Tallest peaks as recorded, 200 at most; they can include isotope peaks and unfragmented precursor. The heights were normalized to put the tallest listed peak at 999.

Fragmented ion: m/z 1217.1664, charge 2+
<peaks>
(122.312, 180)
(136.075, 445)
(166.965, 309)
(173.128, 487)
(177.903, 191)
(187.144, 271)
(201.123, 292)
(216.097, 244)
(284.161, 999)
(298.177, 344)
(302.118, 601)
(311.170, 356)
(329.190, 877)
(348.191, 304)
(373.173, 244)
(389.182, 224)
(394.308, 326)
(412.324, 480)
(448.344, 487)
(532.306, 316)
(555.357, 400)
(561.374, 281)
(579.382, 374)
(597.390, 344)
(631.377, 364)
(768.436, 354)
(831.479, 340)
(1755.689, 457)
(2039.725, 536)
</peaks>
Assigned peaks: 348.19 is y3 +NSK | 532.31 is y5 +AL | 631.38 is y6 +V | 831.48 is y8 +SI | 201.12 is b2 +SI | 284.16 is b3-H2O | 173.13 is a2 | 136.08 is imm. Y
Potential peptides:
#1 SITLTNLNPGTEYVVSIVALNSK - possible, 60%

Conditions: For digestion, trypsin was used. For these measurements the instrument was Q Exactive HF.